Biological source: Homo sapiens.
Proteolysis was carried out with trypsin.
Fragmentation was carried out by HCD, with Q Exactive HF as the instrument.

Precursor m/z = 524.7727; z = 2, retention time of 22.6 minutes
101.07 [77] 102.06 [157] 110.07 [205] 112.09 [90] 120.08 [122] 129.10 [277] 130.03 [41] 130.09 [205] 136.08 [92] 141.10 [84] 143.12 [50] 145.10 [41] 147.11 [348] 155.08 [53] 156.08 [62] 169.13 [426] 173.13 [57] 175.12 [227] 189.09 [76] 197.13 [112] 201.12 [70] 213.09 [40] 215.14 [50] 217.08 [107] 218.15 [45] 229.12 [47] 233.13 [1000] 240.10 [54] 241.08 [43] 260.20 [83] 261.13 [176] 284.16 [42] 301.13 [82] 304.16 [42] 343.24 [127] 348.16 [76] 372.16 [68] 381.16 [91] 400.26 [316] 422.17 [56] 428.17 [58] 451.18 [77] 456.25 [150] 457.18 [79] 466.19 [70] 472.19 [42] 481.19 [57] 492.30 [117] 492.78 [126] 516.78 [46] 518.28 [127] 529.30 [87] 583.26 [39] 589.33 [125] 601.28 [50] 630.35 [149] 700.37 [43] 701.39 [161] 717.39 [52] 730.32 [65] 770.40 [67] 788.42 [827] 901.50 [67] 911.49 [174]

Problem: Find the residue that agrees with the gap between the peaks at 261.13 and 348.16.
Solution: Between the peaks lies a gap of 87.03, matching serine (S), for which the residue mass is 87.03.

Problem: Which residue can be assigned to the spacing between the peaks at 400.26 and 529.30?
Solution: Gap: 129.04 | Match: glutamate (E) | Residue mass: 129.04

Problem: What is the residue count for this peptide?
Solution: 10 residues in total.

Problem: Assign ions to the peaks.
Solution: 147.11: y1, 343.24: y3, 400.26: y4, 529.30: y5, 630.35: y6, 701.39: y7, 788.42: y8, 901.50: y9, 261.13: b2, 348.16: b3, 129.10: y1-18, 130.09: y1-17, 770.40: y8-18, 197.13: b2-64, 284.16: b3-64, 456.25: b5-64, 233.13: a2, 492.78: p-64^2+, 155.08: internal-GP, 173.13: internal-IS-28, 201.12: internal-IS, 102.06: imm E

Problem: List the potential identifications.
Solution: M[Oxidation]ISATEGPVK (confidence 99%)

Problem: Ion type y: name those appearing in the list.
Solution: y1, y3, y4, y5, y6, y7, y8 and y9.